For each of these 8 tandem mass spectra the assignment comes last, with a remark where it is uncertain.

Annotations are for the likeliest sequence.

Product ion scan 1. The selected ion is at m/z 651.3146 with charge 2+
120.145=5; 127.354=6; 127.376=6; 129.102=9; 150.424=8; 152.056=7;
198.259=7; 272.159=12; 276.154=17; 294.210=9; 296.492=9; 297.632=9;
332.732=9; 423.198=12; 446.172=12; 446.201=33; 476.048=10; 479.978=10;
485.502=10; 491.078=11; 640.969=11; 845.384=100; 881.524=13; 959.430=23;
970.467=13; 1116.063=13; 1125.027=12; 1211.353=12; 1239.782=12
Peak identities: 845.38 (y7), 959.43 (y8), 276.15 (y2), 423.20 (y7^2+), 272.16 (b3), 129.10 (y1-H2O)
Putative peptide: LGTANPEVEDEK
Posterior probability: 90%
Modifications: none; Calculated mass: 1300.6147 Da; Backbone bonds with an ion: 4 of 11; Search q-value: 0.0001; Neutral mass: 1300.615 Da; Residues the ladder does not order: L1-T3, P6-D10, E11-K12

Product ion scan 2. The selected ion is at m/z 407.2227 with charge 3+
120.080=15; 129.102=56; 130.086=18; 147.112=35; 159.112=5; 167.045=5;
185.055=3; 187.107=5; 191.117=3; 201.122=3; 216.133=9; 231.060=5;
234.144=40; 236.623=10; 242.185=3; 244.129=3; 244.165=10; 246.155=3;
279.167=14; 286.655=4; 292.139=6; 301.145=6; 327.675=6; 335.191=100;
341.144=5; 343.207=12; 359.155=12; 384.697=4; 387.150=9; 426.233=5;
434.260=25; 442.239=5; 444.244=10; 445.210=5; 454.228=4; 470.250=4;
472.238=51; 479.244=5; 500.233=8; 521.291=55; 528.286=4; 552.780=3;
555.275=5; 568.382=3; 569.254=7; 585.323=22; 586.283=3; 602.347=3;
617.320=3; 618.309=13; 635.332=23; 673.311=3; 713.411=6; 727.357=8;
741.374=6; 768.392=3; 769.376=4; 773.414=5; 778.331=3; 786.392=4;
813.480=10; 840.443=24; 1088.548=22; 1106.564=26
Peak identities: 335.19 (y3), 129.10 (y1-H2O), 521.29 (y5), 472.24 (b4), 234.14 (y2), 147.11 (y1), 1106.56 (y10), 434.26 (y4), 635.33 (y6), 1088.55 (y10-H2O), 585.32 (b5), 130.09 (y1-NH3), 618.31 (y6-NH3), 359.16 (int. KDD), 444.24 (a4), 236.62 (b4^2+), 216.13 (y2-H2O), 231.06 (int. DD), 159.11 (int. SV-CO), 187.11 (int. SV), 384.70 (b7-H2O^2+), 454.23 (b4-H2O), 786.39 (b7), 769.38 (b7-NH3), 617.32 (y6-H2O), 244.13 (int. KD), 242.19 (b2), 201.12 (int. VT), 768.39 (b7-H2O)
Putative peptide: IKDDLNSVTSK
Posterior probability: 99%
Modifications: none; Calculated mass: 1218.6456 Da; Backbone bonds with an ion: 9 of 10; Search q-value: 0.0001; Neutral mass: 1218.646 Da; Residues the ladder does not order: none

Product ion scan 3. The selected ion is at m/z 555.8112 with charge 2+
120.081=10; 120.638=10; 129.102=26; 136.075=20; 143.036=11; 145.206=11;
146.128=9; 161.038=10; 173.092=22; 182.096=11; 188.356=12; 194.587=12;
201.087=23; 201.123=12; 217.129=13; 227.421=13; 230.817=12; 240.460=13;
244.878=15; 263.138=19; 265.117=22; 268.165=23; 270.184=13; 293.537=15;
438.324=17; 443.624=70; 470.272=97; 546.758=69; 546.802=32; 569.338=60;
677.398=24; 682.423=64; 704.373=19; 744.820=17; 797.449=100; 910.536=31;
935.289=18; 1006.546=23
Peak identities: 797.45 (y7), 470.27 (y4), 682.42 (y6), 569.34 (y5), 546.80 (parent-H2O^2+), 910.54 (y8), 129.10 (y1-H2O), 201.09 (b2), 173.09 (a2)
Putative peptide: EALDIVHVSK
Posterior probability: 99%
Modifications: none; Calculated mass: 1109.6081 Da; Backbone bonds with an ion: 5 of 9; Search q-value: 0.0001; Neutral mass: 1109.608 Da; Residues the ladder does not order: E1-A2, H7-K10

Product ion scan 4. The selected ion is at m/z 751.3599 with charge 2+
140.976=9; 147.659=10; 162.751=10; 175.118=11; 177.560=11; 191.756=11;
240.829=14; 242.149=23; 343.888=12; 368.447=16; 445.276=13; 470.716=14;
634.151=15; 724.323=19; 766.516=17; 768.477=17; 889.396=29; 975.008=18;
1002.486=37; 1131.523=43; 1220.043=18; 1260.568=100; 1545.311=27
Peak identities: 1260.57 (y10), 1131.52 (y9), 1002.49 (y8), 889.40 (y7), 242.15 (b2), 175.12 (y1)
Putative peptide: LQEELNIDNEER
Posterior probability: 90%
Modifications: none; Calculated mass: 1500.7056 Da; Backbone bonds with an ion: 5 of 11; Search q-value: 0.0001; Neutral mass: 1500.705 Da; Residues the ladder does not order: L1-Q2, N6-E11

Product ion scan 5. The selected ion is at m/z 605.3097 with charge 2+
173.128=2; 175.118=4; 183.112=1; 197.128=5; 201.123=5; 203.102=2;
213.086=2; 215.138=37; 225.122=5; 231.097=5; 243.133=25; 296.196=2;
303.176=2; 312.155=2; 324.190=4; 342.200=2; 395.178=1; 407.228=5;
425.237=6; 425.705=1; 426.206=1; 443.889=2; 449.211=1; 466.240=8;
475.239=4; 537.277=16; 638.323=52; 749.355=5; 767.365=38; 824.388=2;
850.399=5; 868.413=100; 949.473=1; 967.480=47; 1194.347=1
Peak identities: 868.41 (y7), 638.32 (y5), 967.48 (y8), 767.37 (y6), 215.14 (a2), 243.13 (b2), 537.28 (y4), 466.24 (y3), 425.24 (b4-H2O), 201.12 (int. VT), 231.10 (int. TE), 749.36 (y6-H2O), 850.40 (y7-H2O), 225.12 (b2-H2O), 475.24 (y8-H2O^2+), 324.19 (b3-H2O), 175.12 (y1), 203.10 (int. TE-CO), 342.20 (b3), 213.09 (int. TE-H2O), 303.18 (y2), 173.13 (int. VT-CO), 449.21 (y3-NH3), 183.11 (int. VT-H2O), 426.21 (y7-H2O^2+ isotope), 949.47 (y8-H2O), 425.71 (y7-H2O^2+)
Putative peptide: ELVTETAYQR
Posterior probability: 99%
Modifications: none; Calculated mass: 1208.6037 Da; Backbone bonds with an ion: 8 of 9; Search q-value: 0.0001; Neutral mass: 1208.605 Da; Residues the ladder does not order: E1-L2

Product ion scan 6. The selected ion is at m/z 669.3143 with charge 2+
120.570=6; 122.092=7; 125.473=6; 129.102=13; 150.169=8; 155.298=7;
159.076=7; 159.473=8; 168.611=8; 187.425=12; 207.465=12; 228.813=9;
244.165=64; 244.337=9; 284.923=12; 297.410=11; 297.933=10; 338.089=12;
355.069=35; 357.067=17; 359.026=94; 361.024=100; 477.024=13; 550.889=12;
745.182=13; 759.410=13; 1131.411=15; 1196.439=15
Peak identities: 244.17 (y2), 129.10 (y1-H2O), 159.08 (b2)
Putative peptide: GTTENTDLFDPK
Posterior probability: 60%
Next best: something unlisted (confidence 40%)
Neutral mass: 1336.614 Da

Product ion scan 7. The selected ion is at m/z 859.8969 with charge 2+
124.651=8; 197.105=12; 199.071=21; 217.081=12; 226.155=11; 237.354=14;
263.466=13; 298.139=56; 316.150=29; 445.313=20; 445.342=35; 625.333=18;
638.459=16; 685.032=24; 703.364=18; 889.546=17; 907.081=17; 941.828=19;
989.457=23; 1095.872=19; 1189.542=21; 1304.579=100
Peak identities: 1304.58 (y12), 298.14 (b3-H2O), 316.15 (b3), 989.46 (y9), 1189.54 (y11), 199.07 (b2-H2O), 217.08 (b2), 226.16 (y2-H2O)
Putative peptide: DTVVDEAGETSHSFPK
Posterior probability: 90%
Modifications: none; Calculated mass: 1717.7795 Da; Backbone bonds with an ion: 5 of 15; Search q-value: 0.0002; Neutral mass: 1717.779 Da; Residues the ladder does not order: D1-T2, E6-A7, G8-K16

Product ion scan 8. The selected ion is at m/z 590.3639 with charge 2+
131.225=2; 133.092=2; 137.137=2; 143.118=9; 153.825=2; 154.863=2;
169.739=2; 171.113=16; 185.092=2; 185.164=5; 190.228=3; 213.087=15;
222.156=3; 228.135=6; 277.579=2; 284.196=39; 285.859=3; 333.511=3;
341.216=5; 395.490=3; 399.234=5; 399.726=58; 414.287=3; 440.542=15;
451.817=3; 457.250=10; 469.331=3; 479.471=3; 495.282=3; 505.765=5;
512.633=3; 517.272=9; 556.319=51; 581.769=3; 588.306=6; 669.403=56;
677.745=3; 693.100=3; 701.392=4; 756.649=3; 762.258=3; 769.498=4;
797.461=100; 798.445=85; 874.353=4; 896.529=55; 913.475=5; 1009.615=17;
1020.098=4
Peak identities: 797.46 (y7), 669.40 (y6), 896.53 (y8), 556.32 (y5), 284.20 (b3), 1009.62 (y9), 171.11 (b2), 457.25 (y4), 143.12 (a2), 228.14 (int. VQ), 341.22 (int. LVQ), 399.23 (y7^2+)
Putative peptide: AVLVQIVNPAR
Posterior probability: 99%
Modifications: none; Calculated mass: 1178.7135 Da; Backbone bonds with an ion: 6 of 10; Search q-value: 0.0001; Neutral mass: 1178.713 Da; Residues the ladder does not order: A1-V2, N8-R11

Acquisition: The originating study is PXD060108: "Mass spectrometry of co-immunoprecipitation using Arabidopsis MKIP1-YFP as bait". Origin (species): Arabidopsis thaliana. Soluble leaf proteins immunoprecipitated with anti-YFP µMACS beads; TCA precipitation, microwave trypsin digestion, optional Phoenix cleanup; nanoAcquity C18 90-min gradient, Q Exactive DDA top12 HCD; MaxQuant. The digest was prepared with trypsin. The measurements were made on Q Exactive. Fragment m/z values are singly charged equivalents where a charge could be assigned, and as recorded otherwise.